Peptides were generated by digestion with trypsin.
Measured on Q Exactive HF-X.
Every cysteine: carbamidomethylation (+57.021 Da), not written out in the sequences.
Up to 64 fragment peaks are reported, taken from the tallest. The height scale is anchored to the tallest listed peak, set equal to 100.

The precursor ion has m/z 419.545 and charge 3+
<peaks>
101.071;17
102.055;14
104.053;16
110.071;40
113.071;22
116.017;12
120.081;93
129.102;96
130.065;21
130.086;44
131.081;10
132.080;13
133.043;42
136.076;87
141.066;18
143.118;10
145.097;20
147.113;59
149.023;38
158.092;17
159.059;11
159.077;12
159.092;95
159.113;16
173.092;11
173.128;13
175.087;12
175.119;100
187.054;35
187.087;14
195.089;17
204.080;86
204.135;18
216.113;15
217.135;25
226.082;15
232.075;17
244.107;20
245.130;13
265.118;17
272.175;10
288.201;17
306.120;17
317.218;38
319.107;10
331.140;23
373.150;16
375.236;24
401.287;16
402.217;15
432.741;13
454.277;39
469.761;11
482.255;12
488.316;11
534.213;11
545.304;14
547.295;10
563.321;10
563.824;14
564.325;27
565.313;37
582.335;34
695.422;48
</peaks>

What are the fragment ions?
147.113 = y1 | 317.218 = y3 | 159.113 = y3 2+ | 454.277 = y4 | 582.335 = y5 | 695.422 = y6 | 469.761 = y8 2+ | 232.075 = b2 | 319.107 = b3 | 129.102 = y1-H2O | 130.086 = y1-NH3 | 565.313 = y5-NH3 | 432.741 = y7-NH3 2+ | 133.043 = a1 | 204.080 = a2 | 331.140 = int SGW | 101.071 = imm Q | 110.071 = imm H | 159.092 = imm W

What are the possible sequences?
CASGWIQHGIK, probability 99%

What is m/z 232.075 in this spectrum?
The annotation at m/z 232.075 is b2, which stands for the first 2 residues (CA), charge 1+.

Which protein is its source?
C-type lectin domain-containing protein (DPMN_194835, A0A9D4B7R8, Dreissena polymorpha), residues 480 to 490.